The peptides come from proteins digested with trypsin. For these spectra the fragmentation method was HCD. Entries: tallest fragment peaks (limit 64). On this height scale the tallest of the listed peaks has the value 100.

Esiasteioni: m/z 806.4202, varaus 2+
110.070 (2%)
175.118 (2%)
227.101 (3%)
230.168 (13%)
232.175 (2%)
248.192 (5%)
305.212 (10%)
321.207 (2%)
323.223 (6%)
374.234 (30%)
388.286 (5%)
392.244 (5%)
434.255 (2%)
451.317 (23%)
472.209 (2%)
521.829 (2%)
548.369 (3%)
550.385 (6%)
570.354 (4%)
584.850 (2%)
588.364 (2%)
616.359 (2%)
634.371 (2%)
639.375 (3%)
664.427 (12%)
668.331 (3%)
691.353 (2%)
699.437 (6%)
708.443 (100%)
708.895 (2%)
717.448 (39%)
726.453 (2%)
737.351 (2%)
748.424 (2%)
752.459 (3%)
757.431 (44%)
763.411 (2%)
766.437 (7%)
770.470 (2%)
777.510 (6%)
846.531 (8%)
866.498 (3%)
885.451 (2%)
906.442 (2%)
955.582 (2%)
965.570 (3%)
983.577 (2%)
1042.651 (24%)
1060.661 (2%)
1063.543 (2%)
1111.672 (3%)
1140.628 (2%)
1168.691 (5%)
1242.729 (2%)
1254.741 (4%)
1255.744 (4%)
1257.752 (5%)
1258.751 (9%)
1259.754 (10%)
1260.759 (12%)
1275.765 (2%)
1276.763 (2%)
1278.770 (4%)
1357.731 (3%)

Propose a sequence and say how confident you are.
[TMTpro]-S[Phospho]PVS[Phospho]INVK[TMTpro] (0.99)

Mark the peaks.
cleaved tag at 305.21, y1+ at 451.32, b1+ at 472.21, y7-H3PO4++ at 521.83, y2+ at 550.39, b3-H3PO4+ at 570.35, y3+ at 664.43, b3+ at 668.33, b4-H3PO4+ at 737.35, parent-H3PO4++ at 757.43, y4+ at 777.51, y5-H3PO4+ at 846.53, y7-H3PO4+ at 1042.65, b7-H3PO4+ at 1063.54, y7+ at 1140.63

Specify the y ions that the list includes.
y1, y2, y3, y4 and y7.

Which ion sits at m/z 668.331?
m/z 668.331 is assigned as b3+, that is, the first 3 residues (SPV), charge 1+.